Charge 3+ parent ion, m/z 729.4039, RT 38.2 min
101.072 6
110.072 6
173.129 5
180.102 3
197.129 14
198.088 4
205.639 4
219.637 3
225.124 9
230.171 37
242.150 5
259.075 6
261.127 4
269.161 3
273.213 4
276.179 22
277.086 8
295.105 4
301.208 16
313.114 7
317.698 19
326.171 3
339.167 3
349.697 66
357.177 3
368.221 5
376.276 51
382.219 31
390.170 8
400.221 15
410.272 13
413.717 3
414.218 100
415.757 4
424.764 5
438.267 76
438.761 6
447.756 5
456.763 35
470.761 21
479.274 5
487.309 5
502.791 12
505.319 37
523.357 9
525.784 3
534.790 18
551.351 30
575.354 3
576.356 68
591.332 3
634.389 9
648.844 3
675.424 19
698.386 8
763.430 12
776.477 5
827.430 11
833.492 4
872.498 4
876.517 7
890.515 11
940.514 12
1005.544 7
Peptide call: [TMT6plex]-AHIM[Oxidation]EIQLN[Deamidated]GGTVAEK[TMT6plex]
ID confidence: almost certain
Mass error: +3.7 ppm
Explained intensity: 78%
Bonds covered: 15 of 15
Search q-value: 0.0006
Residues the ladder does not order: none
Assignments: y1 = 376.276, y2 = 505.319, y3 = 576.356, y4 = 675.424, y5 = 776.477, y6 = 833.492, y7 = 890.515, y8 = 1005.544, b1 = 301.208, b2 = 438.267, b2^2 = 219.637, b3 = 551.351, b3^2 = 276.179, b4 = 698.386, b4^2 = 349.697, b5 = 827.430, b5^2 = 414.218, b6 = 940.514, b6^2 = 470.761, b7^2 = 534.790, b8^2 = 591.332, b9^2 = 648.844, y2-18 = 487.309, y7-18 = 872.498, b4-64 = 634.389, b5-64 = 763.430, b6-64 = 876.517, b7-18^2 = 525.784, a1 = 273.213, a2 = 410.272, a3 = 523.357, internal-IQ = 242.150, internal-M[Oxidation]E-18 = 259.075, internal-IM[Oxidation] = 261.127, internal-M[Oxidation]E = 277.086, internal-QLN[Deamidated] = 357.177, internal-IM[Oxidation]E = 390.170, immonium Q = 101.072, immonium H = 110.072, tag ion = 230.171

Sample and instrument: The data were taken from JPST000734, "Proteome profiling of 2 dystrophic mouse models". The sample was sourced from Mus musculus. The sample: strain: C57BL/6 background; material: tibialis anterior muscle; health: mixed: healthy and Duchenne muscular dystrophy models; time: 80 weeks of age; multiplexed genotypes: wild type, mdx, mdx52 (3 mice each); fraction: IEF fraction 62. The digest was prepared with trypsin. Run on Q Exactive, fragmented with HCD.